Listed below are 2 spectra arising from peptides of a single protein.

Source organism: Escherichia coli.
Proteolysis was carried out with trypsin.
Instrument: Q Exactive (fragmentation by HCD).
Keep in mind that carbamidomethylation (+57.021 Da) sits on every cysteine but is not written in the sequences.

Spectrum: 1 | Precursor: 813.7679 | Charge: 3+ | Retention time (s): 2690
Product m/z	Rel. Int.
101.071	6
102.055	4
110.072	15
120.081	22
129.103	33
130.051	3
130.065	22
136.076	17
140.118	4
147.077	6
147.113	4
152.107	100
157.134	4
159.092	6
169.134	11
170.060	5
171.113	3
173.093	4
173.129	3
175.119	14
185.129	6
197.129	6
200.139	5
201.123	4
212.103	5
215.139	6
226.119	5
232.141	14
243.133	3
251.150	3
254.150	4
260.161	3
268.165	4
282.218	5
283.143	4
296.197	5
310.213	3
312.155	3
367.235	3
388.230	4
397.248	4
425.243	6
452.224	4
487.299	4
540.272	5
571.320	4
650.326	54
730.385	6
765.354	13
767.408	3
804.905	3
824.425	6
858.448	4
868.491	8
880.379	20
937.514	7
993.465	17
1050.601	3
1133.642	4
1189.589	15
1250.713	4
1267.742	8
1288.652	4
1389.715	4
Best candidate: DAKPQGGIGLLTVK[+68.0262]LDDPTGYGR (firm)
Assignments:
* 101.07 = immonium Q
* 136.08 = immonium Y
* 175.12 = y1
* 232.14 = y2
* 283.14 = internal-PQG
* 397.25 = internal-TVK[+68.0262]
* 425.24 = internal-K[+68.0262]LD
* 452.22 = y4
* 540.27 = b5
* 650.33 = y6
* 765.35 = y7
* 767.41 = b8
* 824.43 = b9
* 880.38 = y8
* 937.51 = b10
* 993.47 = y9
* 1050.60 = b11
* 1133.64 = b12-H2O
* 1189.59 = y10
* 1250.71 = b13
* 1288.65 = y11
* 1389.72 = y12

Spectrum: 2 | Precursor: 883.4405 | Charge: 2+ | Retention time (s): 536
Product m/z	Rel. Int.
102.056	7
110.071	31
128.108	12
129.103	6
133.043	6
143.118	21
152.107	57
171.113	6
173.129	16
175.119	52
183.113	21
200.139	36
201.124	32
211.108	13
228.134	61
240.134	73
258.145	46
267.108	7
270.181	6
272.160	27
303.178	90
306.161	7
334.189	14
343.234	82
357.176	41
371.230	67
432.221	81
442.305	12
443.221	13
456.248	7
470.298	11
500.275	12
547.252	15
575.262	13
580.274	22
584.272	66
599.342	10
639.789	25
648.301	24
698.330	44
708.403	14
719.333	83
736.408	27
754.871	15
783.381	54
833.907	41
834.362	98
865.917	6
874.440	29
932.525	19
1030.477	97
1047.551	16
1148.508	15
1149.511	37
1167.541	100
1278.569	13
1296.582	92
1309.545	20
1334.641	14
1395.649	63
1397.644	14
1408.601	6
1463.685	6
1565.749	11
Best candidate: VTGIVEHK[+68.0262]DATDEQR (firm)
Assignments:
* 102.06 = immonium E
* 110.07 = immonium H
* 143.12 = internal-GI-CO
* 171.11 = internal-GI
* 173.13 = a2
* 175.12 = y1
* 183.11 = b2-H2O
* 201.12 = b2
* 240.13 = b3-H2O
* 258.15 = b3
* 267.11 = internal-EH
* 270.18 = internal-GIV
* 272.16 = internal-TGI
* 303.18 = y2
* 334.19 = internal-HK[+68.0262]
* 343.23 = a4
* 371.23 = b4
* 432.22 = y3
* 442.31 = a5
* 470.30 = b5
* 547.25 = y4
* 575.26 = y9-H2O++
* 584.27 = y9++
* 599.34 = b6
* 639.79 = y10-H2O++
* 648.30 = y5
* 698.33 = y11++
* 708.40 = a7
* 719.33 = y6
* 736.41 = b7
* 754.87 = y12++
* 783.38 = y13++
* 833.91 = y14++
* 834.36 = y7
* 874.44 = parent-H2O++
* 932.53 = b8
* 1030.48 = y8
* 1047.55 = b9
* 1167.54 = y9
* 1278.57 = y10-H2O
* 1296.58 = y10
* 1395.65 = y11
* 1565.75 = y13

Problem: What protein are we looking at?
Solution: Bifunctional protein GlmU (glmU, P0ACC8).

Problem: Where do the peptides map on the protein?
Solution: DAKPQGGIGLLTVKLDDPTGYGR (119-141), VTGIVEHKDATDEQR (149-163).

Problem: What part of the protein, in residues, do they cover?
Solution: 38 out of 456 residues (8%).